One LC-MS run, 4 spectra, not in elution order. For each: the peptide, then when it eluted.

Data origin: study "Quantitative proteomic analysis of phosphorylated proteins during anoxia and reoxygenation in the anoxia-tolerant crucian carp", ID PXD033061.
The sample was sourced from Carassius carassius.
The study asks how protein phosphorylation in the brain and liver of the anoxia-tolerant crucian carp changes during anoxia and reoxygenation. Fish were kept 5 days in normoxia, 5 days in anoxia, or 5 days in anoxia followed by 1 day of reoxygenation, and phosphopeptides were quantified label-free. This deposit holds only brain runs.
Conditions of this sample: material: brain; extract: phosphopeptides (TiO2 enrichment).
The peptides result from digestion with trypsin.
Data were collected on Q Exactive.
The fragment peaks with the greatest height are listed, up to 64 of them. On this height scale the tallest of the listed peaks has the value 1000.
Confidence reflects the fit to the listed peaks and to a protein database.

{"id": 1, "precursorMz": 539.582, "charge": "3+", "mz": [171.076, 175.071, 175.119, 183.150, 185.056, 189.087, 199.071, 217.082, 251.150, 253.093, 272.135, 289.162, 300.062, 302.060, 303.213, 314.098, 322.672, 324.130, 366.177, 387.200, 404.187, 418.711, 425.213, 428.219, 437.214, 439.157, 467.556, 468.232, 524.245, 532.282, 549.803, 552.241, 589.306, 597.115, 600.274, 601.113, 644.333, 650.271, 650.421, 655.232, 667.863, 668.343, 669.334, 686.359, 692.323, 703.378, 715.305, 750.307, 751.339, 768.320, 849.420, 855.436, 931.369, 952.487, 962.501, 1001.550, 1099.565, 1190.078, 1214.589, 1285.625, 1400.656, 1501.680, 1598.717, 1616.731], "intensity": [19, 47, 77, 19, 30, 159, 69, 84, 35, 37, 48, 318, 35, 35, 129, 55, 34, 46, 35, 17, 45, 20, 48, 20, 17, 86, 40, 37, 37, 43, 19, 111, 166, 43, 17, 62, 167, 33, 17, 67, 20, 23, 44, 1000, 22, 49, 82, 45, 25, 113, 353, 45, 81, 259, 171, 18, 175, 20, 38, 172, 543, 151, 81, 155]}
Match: VEYTQM[Oxidation]YPGKDNR
Conf.: very high
Marked peaks: y1 = 175.12, y2-NH3 = 272.14, y2 = 289.16, y3 = 404.19, y7++ = 425.21, y4 = 532.28, y5 = 589.31, y6-H2O = 668.34, y6-NH3 = 669.33, y6 = 686.36, b6-H2O = 750.31, b6 = 768.32, y7 = 849.42, parent = 1616.73
tR = 20.3 min

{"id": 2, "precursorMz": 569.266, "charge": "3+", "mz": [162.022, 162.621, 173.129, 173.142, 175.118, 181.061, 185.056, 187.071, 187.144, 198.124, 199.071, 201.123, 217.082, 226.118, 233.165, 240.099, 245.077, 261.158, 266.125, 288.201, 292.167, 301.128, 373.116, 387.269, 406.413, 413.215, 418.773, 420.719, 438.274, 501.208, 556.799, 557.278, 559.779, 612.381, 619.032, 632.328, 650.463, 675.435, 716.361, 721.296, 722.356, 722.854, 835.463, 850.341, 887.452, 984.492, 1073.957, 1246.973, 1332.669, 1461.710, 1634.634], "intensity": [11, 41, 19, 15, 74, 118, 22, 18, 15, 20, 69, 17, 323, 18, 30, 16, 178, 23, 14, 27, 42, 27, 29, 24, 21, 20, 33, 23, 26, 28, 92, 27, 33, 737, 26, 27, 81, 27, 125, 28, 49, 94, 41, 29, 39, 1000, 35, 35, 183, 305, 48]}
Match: DEEGYKPC[Carbamidomethyl]DPQVIR
Conf.: very high
Marked peaks: y1 = 175.12, internal EG = 187.07, internal PQ-CO = 198.12, a2 = 217.08, internal PQ = 226.12, b2 = 245.08, y2 = 288.20, internal YK = 292.17, internal PC[Carbamidomethyl]D = 373.12, y3 = 387.27, internal KPC[Carbamidomethyl]D = 501.21, y9++ = 556.80, y5 = 612.38, y12-H2O++ = 722.36, y12-NH3++ = 722.85, y8 = 984.49, y11 = 1332.67, y12 = 1461.71
tR = 42.2 min

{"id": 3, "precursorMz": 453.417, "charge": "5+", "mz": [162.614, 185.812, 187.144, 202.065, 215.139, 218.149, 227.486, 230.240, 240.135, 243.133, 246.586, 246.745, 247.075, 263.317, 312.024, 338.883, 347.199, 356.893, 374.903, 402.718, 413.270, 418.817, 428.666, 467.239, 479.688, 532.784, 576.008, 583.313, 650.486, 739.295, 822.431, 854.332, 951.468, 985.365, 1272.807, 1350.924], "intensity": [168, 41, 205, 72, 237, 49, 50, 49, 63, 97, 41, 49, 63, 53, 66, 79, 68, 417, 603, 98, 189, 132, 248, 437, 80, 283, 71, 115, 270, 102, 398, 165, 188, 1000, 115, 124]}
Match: MDKDHNDEITLEEFKEAAK
Conf.: very high
Marked peaks: internal IT-CO = 187.14, internal IT = 215.14, y2 = 218.15, internal EI = 243.13, b2 = 247.08, y6++ = 347.20, y7-H2O++ = 402.72, b7++ = 428.67, y8-H2O++ = 467.24, y9++ = 532.78, y10++ = 583.31, y7 = 822.43, y8 = 951.47, b8 = 985.37
tR = 56.5 min

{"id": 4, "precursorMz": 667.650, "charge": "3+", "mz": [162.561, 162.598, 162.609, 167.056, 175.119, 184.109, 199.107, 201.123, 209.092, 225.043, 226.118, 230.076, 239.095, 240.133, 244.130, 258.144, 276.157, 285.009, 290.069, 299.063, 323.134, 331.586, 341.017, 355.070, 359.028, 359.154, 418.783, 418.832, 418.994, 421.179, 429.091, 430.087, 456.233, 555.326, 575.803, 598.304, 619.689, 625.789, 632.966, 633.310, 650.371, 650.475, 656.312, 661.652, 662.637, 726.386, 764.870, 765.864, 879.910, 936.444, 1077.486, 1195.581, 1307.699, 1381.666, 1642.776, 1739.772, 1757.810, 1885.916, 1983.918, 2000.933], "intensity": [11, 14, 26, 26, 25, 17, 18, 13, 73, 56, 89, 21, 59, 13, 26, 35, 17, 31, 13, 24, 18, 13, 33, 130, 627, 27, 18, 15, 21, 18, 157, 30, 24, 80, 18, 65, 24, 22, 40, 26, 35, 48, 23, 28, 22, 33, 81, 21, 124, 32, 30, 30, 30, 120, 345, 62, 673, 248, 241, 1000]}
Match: DKDNFWLTREEYQEK
Conf.: very high
Marked peaks: b2-H2O = 226.12, b2 = 244.13, y2-H2O = 258.14, y2 = 276.16, b3 = 359.15, y9++ = 598.30, parent-H2O+++ = 661.65, y11++ = 764.87, y9 = 1195.58, y10 = 1381.67, y12 = 1642.78, y13-H2O = 1739.77, y13 = 1757.81, y14 = 1885.92, parent = 2000.93
tR = 61.8 min